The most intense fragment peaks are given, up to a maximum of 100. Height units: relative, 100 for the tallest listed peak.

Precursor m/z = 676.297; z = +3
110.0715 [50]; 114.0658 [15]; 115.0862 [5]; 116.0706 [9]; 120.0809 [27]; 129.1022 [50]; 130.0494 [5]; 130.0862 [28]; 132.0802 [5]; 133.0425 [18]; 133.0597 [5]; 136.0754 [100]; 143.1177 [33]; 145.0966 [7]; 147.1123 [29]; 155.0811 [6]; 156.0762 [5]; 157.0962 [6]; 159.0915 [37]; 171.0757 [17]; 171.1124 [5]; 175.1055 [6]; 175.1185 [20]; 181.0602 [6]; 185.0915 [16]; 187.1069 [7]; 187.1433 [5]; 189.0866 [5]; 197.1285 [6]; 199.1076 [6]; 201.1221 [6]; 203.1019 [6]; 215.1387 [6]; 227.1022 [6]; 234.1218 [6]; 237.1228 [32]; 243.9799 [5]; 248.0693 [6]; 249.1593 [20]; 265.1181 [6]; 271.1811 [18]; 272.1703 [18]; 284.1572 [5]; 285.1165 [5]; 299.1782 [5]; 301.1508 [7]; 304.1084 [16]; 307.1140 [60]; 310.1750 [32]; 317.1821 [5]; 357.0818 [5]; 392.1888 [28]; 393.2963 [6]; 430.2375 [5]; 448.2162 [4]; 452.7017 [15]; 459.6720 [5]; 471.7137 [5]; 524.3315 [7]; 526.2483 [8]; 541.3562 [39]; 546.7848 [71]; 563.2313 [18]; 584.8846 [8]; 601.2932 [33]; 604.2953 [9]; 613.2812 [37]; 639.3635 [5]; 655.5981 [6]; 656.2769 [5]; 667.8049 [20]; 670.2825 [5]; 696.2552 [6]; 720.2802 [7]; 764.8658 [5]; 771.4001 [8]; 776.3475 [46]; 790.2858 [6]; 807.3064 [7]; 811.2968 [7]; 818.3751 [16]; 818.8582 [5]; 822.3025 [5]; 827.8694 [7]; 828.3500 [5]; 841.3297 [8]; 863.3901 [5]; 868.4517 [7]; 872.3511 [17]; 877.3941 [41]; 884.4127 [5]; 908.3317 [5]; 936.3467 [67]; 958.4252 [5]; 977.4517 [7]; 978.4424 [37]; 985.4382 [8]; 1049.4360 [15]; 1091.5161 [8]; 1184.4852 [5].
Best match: WM[+15.9949]RDDSELTTYSSEYK
Posterior probability: 99%
Modified residues: oxidation on M2 | Elemental formula: C87H127N21O33S | Monoisotopic mass: 2025.8626 Da | Source protein: Protein sidekick-1 (SDK1, Q7Z5N4) | Position in protein: 138-153 | Species: Homo sapiens | Precursor neutral mass: 2025.869 Da | Residues the ladder does not order: W1-D5, S13-E14
Ions assigned:
129.1022	y1-H2O
130.0862	y1-NH3
136.0754	imm. Y
147.1123	y1
159.0915	imm. W
310.1750	y2
459.6720	b7-H2O²⁺
526.2483	y4
613.2812	y5
656.2769	b5-CH4SO
670.2825	precursor-H2O³⁺
720.2802	b5
776.3475	y6
790.2858	b6-NH3
807.3064	b6
872.3511	b7-CH4SO
877.3941	y7
936.3467	b7
978.4424	y8
985.4382	b8-CH4SO
1049.4360	b8
1091.5161	y9

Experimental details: The origin of the sample is Homo sapiens. Experimental condition: material: urine; clinical group: healthy; extract: protein fraction (ultrafiltration retentate, digested); fraction: fraction 6; method: LC-MS/MS, Q Exactive. Peptide fragmentation: HCD.